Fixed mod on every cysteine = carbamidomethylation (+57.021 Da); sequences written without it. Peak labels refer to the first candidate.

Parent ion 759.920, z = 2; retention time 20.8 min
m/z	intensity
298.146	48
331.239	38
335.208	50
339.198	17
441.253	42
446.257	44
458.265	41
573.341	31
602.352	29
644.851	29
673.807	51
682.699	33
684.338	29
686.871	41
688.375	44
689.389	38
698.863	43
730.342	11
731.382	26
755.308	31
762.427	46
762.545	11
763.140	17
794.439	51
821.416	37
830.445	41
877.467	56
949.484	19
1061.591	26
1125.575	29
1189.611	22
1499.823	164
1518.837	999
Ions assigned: y3 = 331.239, y4 = 446.257, y6 = 689.389, y8 = 877.467, y10 = 1061.591, b4 = 458.265, b13^2 = 686.871, parent = 1518.837
Match: LTKDLASTKDDLAK
Reliability: 0.90
Elemental formula: C65H115N17O24
Calculated monoisotopic mass: 1517.8301 Da
Intensity explained: 57%
Bonds covered: 6 of 13
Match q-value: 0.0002
Source protein: Chemotaxis protein MotB (SAMN05444388_10823, A0A1M6PAU9)
Position in protein: 63-76
Taxon: Flavobacterium johnsoniae
Measured neutral mass: 1517.825 Da

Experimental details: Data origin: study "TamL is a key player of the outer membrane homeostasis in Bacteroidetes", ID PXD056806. Sampled organism(s): Flavobacterium johnsoniae. The sample was digested using trypsin. Spectra were acquired on timsTOF Pro.